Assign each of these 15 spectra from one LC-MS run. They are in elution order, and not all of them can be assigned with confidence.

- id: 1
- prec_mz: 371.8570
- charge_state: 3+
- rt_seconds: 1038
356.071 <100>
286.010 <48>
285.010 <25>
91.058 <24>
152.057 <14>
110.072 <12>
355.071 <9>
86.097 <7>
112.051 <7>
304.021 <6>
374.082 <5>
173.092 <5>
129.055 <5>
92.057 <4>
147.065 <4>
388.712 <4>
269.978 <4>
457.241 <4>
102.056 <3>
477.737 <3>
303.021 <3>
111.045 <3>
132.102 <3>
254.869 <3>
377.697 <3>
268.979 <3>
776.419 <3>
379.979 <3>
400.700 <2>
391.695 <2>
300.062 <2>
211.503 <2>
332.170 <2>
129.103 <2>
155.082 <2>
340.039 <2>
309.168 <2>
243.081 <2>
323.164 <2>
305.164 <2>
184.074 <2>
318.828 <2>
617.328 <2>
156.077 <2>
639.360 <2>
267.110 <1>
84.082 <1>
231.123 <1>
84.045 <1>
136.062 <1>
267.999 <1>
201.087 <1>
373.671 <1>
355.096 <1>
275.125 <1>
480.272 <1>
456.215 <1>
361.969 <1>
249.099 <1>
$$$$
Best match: AEHHDRVHL
Match confidence: probable, 90%
Elemental formula: C47H72N18O14 | Share of listed intensity explained: 13% | Protein match: Intraflagellar transport protein 140 homolog (IFT140, Q96RY7) | Location: 892-900 | Observed mass: 1112.549 Da
Assigned peaks: y1 (132.102); y5 (639.360); y6 (776.419); y6++ (388.712); y7++ (457.241); y7+++ (305.164); b2 (201.087); b6++ (373.671); a2 (173.092); imm E-H2O (84.045); imm L/I (86.097); imm E (102.056); imm H (110.072)

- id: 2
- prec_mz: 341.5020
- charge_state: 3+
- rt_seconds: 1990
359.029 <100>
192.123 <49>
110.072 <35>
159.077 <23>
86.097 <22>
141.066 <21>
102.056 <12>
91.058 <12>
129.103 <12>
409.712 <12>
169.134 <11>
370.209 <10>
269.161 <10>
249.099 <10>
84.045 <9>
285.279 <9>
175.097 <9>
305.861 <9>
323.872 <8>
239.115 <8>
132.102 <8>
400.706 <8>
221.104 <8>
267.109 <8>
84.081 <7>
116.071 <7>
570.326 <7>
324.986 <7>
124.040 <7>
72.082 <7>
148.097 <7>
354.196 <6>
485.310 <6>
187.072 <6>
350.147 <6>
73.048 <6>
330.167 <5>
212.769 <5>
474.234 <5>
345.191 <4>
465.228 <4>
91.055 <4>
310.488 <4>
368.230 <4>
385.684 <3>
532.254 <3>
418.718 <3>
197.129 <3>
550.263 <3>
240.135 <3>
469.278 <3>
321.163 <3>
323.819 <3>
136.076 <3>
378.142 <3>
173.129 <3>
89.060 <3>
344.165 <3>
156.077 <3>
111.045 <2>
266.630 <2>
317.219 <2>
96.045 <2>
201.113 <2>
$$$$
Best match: GEEHTVTHL
Match confidence: secure, 99%
Elemental formula: C43H67N13O16 | Share of listed intensity explained: 31% | Protein match: Tyrosine-protein phosphatase non-receptor type 3 (PTPN3, P26045) | Location: 796-804 | Observed mass: 1021.484 Da
Assigned peaks: y1 (132.102); y2 (269.161); y3 (370.209); y4 (469.278); y5 (570.326); y6++ (354.196); y7++ (418.718); b2 (187.072); y6-H2O++ (345.191); y7-H2O++ (409.712); y8-H2O++ (474.234); a2 (159.077); imm V (72.082); imm E-H2O (84.045); imm L/I (86.097); imm E (102.056); imm H (110.072)

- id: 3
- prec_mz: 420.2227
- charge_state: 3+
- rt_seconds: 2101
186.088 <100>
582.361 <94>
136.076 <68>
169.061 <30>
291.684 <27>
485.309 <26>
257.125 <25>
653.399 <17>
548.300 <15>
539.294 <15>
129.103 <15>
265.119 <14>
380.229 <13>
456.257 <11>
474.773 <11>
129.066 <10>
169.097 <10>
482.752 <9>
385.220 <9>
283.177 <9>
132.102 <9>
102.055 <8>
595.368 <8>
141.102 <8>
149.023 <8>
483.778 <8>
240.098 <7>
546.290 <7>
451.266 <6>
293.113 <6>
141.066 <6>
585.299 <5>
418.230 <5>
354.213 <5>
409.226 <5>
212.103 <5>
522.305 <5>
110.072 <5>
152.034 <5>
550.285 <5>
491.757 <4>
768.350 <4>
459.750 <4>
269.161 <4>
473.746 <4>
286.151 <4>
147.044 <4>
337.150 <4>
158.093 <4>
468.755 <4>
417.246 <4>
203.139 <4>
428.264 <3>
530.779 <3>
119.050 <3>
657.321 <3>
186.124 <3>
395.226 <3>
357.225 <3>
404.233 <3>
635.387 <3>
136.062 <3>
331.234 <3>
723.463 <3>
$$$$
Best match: YEENKARVHL
Match confidence: secure, 99%
Elemental formula: C55H87N17O17 | Share of listed intensity explained: 24% | Protein match: Phytanoyl-CoA dioxygenase, peroxisomal (PHYH, O14832) | Location: 239-248 | Observed mass: 1257.646 Da
Assigned peaks: y1 (132.102); y2 (269.161); y5 (595.368); y6 (723.463); y8++ (483.778); y9++ (548.300); b2 (293.113); y8-H2O++ (474.773); y9-H2O++ (539.294); a2 (265.119); imm E (102.055); imm H (110.072); imm Y (136.076)

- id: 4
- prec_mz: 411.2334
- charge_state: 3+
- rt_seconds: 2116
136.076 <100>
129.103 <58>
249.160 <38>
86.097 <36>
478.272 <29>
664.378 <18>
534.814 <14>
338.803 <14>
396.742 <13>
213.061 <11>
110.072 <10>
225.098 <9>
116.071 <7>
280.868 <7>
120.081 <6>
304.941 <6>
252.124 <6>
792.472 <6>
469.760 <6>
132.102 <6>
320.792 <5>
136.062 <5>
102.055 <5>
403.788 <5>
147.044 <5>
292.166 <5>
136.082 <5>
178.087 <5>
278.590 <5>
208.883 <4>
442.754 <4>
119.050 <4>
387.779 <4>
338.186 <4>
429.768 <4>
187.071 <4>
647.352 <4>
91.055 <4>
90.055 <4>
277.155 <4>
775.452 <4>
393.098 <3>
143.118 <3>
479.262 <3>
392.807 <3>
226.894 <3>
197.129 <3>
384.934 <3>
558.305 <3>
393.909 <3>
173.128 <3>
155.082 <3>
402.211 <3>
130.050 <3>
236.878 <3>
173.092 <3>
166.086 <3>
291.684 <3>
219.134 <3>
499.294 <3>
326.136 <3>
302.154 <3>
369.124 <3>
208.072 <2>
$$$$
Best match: YIYKGKKFNA
Match confidence: secure, 99%
Elemental formula: C60H90N14O14 | Share of listed intensity explained: 52% | Protein match: Splicing factor YJU2 (YJU2, Q9BW85) | Location: 49-58 | Observed mass: 1230.678 Da
Assigned peaks: y1 (90.055); y4 (479.262); y6 (664.378); y7 (792.472); y7++ (396.742); y8++ (478.272); y9++ (534.814); b2 (277.155); y2-NH3 (187.071); y6-NH3 (647.352); y7-NH3 (775.452); y8-NH3++ (469.760); a2 (249.160); internal YK (292.166); imm L/I (86.097); imm F (120.081); imm Y (136.076)

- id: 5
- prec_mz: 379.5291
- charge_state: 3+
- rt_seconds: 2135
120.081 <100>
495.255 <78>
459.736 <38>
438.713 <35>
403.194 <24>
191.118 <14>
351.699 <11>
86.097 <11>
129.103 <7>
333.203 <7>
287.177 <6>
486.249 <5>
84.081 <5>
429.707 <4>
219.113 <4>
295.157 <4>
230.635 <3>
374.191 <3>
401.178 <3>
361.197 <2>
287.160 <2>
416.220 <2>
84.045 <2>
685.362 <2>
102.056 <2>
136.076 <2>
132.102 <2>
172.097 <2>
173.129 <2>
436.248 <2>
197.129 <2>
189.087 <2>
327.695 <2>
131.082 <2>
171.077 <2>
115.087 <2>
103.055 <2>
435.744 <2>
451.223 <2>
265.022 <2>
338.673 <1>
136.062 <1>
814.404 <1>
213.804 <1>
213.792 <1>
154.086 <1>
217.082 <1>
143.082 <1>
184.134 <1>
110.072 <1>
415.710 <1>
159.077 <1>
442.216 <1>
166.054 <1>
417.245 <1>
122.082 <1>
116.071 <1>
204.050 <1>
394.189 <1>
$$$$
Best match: FASEERREI
Match confidence: secure, 99%
Elemental formula: C48H77N15O17 | Share of listed intensity explained: 68% | Protein match: Mediator of RNA polymerase II transcription subunit 30 (MED30, Q96HR3) | Location: 134-142 | Observed mass: 1135.565 Da
Assigned peaks: y1 (132.102); y3 (417.245); y4++ (287.177); y5++ (351.699); y6++ (416.220); y7++ (459.736); y8++ (495.255); b2 (219.113); y5-NH3 (685.362); y6-NH3 (814.404); y7-NH3++ (451.223); y8-H2O++ (486.249); a2 (191.118); internal AS-CO (131.082); internal AS (159.077); internal SE-CO (189.087); internal SE (217.082); imm E-H2O (84.045); imm L/I (86.097); imm E (102.056); imm F (120.081)

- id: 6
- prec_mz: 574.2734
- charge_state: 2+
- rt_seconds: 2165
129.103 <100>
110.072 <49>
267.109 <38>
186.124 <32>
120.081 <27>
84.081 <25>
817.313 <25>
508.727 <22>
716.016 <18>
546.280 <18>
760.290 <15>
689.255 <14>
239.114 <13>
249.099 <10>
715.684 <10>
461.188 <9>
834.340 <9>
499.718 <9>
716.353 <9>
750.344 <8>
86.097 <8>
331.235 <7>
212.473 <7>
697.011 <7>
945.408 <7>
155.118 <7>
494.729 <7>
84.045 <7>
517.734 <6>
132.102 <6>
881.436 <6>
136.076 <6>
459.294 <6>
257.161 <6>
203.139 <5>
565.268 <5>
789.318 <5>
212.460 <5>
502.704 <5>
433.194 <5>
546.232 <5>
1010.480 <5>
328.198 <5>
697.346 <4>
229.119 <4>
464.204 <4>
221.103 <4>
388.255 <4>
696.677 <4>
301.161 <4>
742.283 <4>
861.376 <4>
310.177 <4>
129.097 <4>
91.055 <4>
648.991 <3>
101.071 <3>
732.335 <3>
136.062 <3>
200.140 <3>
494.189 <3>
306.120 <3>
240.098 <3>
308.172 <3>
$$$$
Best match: HESGYDAGKAL
Match confidence: secure, 99%
Elemental formula: C49H74N14O18 | Share of listed intensity explained: 47% | Protein match: Arginine-glutamic acid dipeptide repeats protein (RERE, Q9P2R6) | Location: 370-380 | Observed mass: 1146.532 Da
Assigned peaks: y1 (132.102); y2 (203.139); y3 (331.235); y4 (388.255); y5 (459.294); y9 (881.436); y10 (1010.480); b2 (267.109); b6 (689.255); b7 (760.290); b8 (817.313); b9 (945.408); b10++ (508.727); b2-H2O (249.099); b7-H2O (742.283); b9-H2O++ (464.204); b10-H2O++ (499.718); a2 (239.114); a8 (789.318); parent-H2O++ (565.268); internal AGK (257.161); internal AGKA (328.198); imm E-H2O (84.045); imm K-NH3 (84.081); imm L/I (86.097); imm H (110.072); imm Y (136.076)

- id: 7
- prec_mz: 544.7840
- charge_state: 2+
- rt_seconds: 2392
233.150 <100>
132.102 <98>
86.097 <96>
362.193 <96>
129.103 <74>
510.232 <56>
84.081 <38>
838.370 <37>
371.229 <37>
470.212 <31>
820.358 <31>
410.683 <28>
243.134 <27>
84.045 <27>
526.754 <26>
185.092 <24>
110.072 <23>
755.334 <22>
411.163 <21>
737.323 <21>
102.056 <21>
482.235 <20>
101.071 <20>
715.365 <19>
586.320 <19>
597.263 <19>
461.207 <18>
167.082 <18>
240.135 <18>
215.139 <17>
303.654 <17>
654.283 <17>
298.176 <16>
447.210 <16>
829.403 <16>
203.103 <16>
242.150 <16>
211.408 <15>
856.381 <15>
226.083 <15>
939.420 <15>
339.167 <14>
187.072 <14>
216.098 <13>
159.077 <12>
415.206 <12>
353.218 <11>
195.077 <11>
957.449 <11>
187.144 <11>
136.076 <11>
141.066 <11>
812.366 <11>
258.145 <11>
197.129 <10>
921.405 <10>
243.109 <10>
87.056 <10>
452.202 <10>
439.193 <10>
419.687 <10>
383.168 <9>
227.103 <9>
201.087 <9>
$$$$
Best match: KELSQENQL
Match confidence: secure, 99%
Elemental formula: C45H77N13O18 | Share of listed intensity explained: 32% | Protein match: Peroxisomal N(1)-acetyl-spermine/spermidine oxidase (PAOX, Q6QHF9) | Location: 93-101 | Observed mass: 1087.553 Da
Assigned peaks: y1 (132.102); b2 (258.145); b3 (371.229); b5 (586.320); b6 (715.365); b7 (829.403); b7++ (415.206); y2-H2O (242.150); y2-NH3 (243.134); b2-H2O (240.135); b3-H2O (353.218); imm E-H2O (84.045); imm K-NH3 (84.081); imm L/I (86.097); imm N (87.056); imm Q (101.071); imm E (102.056)

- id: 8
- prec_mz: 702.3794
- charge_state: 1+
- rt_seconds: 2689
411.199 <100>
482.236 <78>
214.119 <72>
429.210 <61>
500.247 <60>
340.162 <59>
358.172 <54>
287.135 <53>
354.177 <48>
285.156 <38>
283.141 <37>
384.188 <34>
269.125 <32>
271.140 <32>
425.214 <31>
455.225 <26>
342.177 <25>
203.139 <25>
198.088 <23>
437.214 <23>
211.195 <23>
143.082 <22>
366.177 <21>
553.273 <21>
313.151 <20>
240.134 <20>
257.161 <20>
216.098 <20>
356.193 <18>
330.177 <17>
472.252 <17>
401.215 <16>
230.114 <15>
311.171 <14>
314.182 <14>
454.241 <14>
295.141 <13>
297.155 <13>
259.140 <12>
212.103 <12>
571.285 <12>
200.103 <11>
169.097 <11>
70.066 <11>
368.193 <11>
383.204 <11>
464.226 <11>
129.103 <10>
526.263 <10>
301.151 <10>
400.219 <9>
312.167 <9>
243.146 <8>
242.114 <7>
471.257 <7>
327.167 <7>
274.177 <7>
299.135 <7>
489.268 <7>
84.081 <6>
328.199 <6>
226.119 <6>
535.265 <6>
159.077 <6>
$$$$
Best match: AAAAGSAAL
Match confidence: uncertain, 45%
Competing matches: AAAASGAAI - uncertain, 40%; AAAGSAALA - outside chance, 10%
Different peptides fit this precursor.
Observed mass: 701.372 Da
Assigned peaks for the leading candidate: y2 (203.139); y3 (274.177); y6 (489.268); b2 (143.082); b3 (214.119); b4 (285.156); b5 (342.177); b6 (429.210); b7 (500.247); b8 (571.285); y5-H2O (400.219); y6-H2O (471.257); b6-H2O (411.199); b7-H2O (482.236); b8-H2O (553.273); a4 (257.161); a5 (314.182); a6 (401.215); a7 (472.252); internal AGS-H2O (198.088); internal AAG (200.103); internal SAA-H2O (212.103); internal AGS (216.098); internal SAA (230.114); internal AAAG (271.140); internal AAGS (287.135)

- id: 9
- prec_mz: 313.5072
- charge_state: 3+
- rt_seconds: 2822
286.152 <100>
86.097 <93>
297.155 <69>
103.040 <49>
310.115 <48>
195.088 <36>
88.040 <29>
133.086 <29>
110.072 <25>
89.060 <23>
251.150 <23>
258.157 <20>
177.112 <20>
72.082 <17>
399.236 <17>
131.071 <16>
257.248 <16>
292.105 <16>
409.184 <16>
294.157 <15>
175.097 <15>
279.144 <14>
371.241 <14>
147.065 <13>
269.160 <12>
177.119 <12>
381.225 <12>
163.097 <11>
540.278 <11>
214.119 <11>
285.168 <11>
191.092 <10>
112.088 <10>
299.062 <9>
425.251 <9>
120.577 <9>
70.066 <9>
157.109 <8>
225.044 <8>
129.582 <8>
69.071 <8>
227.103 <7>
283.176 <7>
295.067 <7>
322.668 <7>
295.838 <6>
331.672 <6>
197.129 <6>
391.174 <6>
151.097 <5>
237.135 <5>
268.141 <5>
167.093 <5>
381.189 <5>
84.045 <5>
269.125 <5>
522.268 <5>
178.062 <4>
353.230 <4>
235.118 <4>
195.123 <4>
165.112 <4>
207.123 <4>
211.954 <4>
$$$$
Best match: RELDGHVL
Match confidence: probable, 90%
Elemental formula: C40H67N13O13 | Share of listed intensity explained: 45% | Protein match: Pumilio homolog 1 (PUM1, Q14671) | Location: 955-962 | Observed mass: 937.500 Da
Assigned peaks: y4 (425.251); y5 (540.278); b2 (286.152); b3 (399.236); y5-H2O (522.268); b2-H2O (268.141); b2-NH3 (269.125); b3-H2O (381.225); a2 (258.157); a3 (371.241); internal GHV (294.157); internal DGH (310.115); internal DGHV (409.184); imm V (72.082); imm E-H2O (84.045); imm L/I (86.097); imm D (88.040); imm H (110.072); imm R-NH3 (112.088)

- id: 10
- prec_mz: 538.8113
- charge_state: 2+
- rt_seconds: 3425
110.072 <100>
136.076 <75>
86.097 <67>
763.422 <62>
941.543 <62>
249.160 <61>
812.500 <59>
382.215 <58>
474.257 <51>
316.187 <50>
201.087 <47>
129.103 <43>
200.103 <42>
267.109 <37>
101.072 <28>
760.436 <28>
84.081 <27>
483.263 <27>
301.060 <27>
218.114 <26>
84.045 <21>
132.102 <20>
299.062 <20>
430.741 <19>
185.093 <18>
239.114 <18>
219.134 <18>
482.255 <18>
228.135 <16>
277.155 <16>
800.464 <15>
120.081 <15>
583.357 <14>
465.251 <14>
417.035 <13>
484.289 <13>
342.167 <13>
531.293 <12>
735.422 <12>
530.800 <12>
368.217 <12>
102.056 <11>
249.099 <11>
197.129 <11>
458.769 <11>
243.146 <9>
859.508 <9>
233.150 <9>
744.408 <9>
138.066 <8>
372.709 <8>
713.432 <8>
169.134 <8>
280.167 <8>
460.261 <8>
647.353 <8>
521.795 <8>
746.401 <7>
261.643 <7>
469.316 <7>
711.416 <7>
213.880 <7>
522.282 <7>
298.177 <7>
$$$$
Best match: YLNKAGIVQA
Match confidence: probable, 90%
Elemental formula: C49H81N13O14 | Share of listed intensity explained: 31% | Protein match: Exonuclease 1 (EXO1, Q9UQ84) | Location: 157-166 | Observed mass: 1075.608 Da
Assigned peaks: y2 (218.114); y8 (800.464); b2 (277.155); b6 (647.353); b7 (760.436); b8 (859.508); y2-H2O (200.103); y2-NH3 (201.087); a2 (249.160); imm Q-NH3 (84.045); imm K-NH3 (84.081); imm L/I (86.097); imm Q (101.072); imm Y (136.076)
Apparently also in the isolation window: HEVRIQPSL (2+), giving y1 (132.102); y2 (219.134); b2 (267.109); y3 (316.187); b4 (522.282); y6 (713.432); b6 (763.422); y7 (812.500); y8 (941.543)

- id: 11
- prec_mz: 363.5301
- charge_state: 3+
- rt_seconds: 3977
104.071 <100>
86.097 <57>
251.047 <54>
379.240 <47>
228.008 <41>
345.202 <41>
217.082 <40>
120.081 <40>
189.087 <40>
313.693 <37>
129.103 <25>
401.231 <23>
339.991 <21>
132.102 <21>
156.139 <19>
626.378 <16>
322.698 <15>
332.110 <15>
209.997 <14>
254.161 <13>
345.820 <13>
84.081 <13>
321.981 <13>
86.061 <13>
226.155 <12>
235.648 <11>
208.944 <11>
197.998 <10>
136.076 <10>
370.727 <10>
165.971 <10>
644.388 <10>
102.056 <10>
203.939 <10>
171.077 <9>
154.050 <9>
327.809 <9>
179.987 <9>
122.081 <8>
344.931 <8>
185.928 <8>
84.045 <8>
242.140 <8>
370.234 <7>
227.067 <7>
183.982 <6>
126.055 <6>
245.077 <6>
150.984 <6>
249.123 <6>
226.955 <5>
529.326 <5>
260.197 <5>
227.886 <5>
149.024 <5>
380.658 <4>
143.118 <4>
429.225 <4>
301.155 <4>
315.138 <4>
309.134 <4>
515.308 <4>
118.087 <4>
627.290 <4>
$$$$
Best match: SEDPRFPKL
Match confidence: probable, 90%
Elemental formula: C49H77N13O15 | Share of listed intensity explained: 34% | Protein match: Sulfhydryl oxidase 2 (QSOX2, Q6ZRP7) | Location: 520-528 | Observed mass: 1087.568 Da
Assigned peaks: y1 (132.102); y2 (260.197); y6++ (379.240); b2 (217.082); b3 (332.110); y6-NH3++ (370.727); a2 (189.087); internal PRF (401.231); internal RFPK (529.326); internal PRFPK (626.378); imm E-H2O (84.045); imm K-NH3 (84.081); imm L/I (86.097); imm E (102.056); imm F (120.081)

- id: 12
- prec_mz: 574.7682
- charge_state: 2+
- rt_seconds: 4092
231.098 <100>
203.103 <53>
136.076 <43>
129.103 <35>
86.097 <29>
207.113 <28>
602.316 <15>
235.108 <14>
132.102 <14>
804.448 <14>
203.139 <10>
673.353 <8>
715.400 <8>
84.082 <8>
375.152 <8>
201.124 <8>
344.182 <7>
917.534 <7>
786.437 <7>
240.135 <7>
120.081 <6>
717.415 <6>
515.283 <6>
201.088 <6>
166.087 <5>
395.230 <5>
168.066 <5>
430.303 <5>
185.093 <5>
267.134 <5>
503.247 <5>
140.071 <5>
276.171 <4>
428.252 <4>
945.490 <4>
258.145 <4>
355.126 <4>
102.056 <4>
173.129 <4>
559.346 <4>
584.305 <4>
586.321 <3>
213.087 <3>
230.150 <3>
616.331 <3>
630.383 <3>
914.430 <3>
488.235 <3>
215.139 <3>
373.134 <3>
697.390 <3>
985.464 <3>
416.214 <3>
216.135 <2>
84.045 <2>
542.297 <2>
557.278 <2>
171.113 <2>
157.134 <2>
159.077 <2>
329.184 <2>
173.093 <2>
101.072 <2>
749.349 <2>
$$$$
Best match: YAEENFKTF
Match confidence: secure, 99%
Elemental formula: C54H73N11O17 | Share of listed intensity explained: 22% | Protein match: T-box transcription factor TBX1 (TBX1, O43435) | Location: 255-263 | Observed mass: 1147.522 Da
Assigned peaks: y1 (166.087); y2 (267.134); y3 (395.230); y4 (542.297); y7 (914.430); y8 (985.464); b2 (235.108); a2 (207.113); imm E-H2O (84.045); imm K-NH3 (84.082); imm E (102.056); imm F (120.081); imm Y (136.076)
Apparently also in the isolation window: TEISSAEKVAL (2+), giving y1 (132.102); y2 (203.139); b2 (231.098); b3 (344.182); y4 (430.303); y5 (559.346); y6 (630.383); y7 (717.415); y8 (804.448); y9 (917.534); b9 (945.490)

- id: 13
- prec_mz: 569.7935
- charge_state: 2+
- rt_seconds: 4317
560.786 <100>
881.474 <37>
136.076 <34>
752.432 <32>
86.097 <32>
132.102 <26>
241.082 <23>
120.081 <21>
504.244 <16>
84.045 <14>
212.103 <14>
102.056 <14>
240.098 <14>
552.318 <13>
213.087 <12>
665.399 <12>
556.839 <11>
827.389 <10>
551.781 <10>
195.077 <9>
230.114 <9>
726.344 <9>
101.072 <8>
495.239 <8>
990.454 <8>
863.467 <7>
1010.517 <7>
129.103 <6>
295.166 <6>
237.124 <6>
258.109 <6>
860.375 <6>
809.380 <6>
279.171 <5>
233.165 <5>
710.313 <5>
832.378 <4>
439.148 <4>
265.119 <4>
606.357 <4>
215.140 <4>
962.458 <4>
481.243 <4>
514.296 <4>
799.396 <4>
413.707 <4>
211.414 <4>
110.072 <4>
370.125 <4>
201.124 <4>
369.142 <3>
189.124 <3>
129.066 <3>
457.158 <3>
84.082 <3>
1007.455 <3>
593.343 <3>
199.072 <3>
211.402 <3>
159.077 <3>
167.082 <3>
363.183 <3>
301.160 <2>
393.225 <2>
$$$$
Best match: QEESLRTYL
Match confidence: secure, 99%
Elemental formula: C49H79N13O18 | Share of listed intensity explained: 72% | Observed mass: 1137.572 Da
Assigned peaks: y1 (132.102); y2 (295.166); y4 (552.318); y5 (665.399); y6 (752.432); y7 (881.474); y8 (1010.517); b2 (258.109); b8++ (504.244); y7-H2O (863.467); b2-H2O (240.098); b2-NH3 (241.082); b3-H2O (369.142); b3-NH3 (370.125); b4-NH3 (457.158); b6-NH3 (726.344); b6-H2O++ (363.183); b7-NH3 (827.389); b7-H2O++ (413.707); b8-NH3 (990.454); b8-H2O++ (495.239); a1 (101.072); a2 (230.114); parent-H2O++ (560.786); internal SL (201.124); internal TY-CO (237.124); internal TY (265.119); imm E-H2O (84.045); imm L/I (86.097); imm E (102.056); imm Y (136.076)

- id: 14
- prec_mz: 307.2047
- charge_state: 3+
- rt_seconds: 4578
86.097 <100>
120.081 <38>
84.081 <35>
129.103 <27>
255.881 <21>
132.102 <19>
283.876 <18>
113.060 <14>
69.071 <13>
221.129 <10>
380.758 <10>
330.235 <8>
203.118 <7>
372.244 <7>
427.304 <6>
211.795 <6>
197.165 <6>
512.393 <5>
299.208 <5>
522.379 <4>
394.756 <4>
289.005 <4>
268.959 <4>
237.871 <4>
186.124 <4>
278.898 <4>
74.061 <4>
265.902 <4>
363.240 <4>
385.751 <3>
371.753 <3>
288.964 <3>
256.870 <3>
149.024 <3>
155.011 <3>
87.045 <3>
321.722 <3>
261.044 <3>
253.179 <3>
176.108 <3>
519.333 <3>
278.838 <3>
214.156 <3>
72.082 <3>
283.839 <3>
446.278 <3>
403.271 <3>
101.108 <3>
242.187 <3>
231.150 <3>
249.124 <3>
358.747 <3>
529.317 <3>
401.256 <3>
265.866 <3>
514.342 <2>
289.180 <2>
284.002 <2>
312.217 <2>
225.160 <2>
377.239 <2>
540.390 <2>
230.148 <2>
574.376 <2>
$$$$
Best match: KLGKITFI
Match confidence: favoured, 75%
Competing matches: KLKGLFTL - outside chance, 20%
Different peptides fit this precursor.
Observed mass: 918.592 Da
Assigned peaks for the leading candidate: y1 (132.102); b2 (242.187); b3 (299.208); b4 (427.304); b4++ (214.156); b5 (540.390); b7++ (394.756); b2-NH3 (225.160); b5-H2O (522.379); b6-H2O++ (312.217); b7-H2O++ (385.751); a1 (101.108); a5 (512.393); imm T (74.061); imm K-NH3 (84.081); imm L/I (86.097); imm F (120.081)

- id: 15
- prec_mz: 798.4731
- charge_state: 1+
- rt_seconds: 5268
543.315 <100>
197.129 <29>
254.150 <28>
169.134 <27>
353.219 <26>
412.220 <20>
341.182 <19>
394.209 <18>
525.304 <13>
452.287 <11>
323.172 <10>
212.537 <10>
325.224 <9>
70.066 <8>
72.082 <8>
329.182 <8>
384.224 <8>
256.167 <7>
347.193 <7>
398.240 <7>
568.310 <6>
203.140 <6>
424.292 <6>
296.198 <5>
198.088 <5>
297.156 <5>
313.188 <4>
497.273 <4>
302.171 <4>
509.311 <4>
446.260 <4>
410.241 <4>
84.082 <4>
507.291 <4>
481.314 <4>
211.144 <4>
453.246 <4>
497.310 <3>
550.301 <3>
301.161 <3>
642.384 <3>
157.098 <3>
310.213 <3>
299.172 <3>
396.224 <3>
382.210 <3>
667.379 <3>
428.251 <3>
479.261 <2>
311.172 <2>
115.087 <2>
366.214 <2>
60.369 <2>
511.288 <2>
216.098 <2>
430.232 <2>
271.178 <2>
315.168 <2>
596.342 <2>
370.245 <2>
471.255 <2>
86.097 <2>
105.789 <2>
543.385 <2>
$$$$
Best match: VGVPVGSAL
Match confidence: secure, 99%
Elemental formula: C36H63N9O11 | Share of listed intensity explained: 72% | Protein match: YEATS domain-containing protein 2 (YEATS2, Q9ULM3) | Location: 651-659 | Observed mass: 797.466 Da
Assigned peaks: y2 (203.140); y4 (347.193); y5 (446.260); y6 (543.315); y7 (642.384); b2 (157.098); b3 (256.167); b4 (353.219); b5 (452.287); b6 (509.311); b7 (596.342); b8 (667.379); y4-H2O (329.182); y5-H2O (428.251); y6-H2O (525.304); a4 (325.224); a5 (424.292); a6 (481.314); internal VP-CO (169.134); internal VP (197.129); internal GSA-H2O (198.088); internal GSA (216.098); internal GVP (254.150); internal VPV (296.198); internal VGSA (315.168); internal PVGS (341.182); internal PVGSA (412.220); imm P (70.066); imm V (72.082); imm L/I (86.097)

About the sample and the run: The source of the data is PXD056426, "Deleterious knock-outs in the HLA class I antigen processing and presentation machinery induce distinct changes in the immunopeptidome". The sample originates from Homo sapiens. Conditions of this sample: strain: HAP1; material: cultured cells; extract: HLA class I immunopeptides (W6/32 immunoprecipitation). The peptides were analyzed without enzymatic digestion. Spectra from Q Exactive HF, fragmentation method HCD.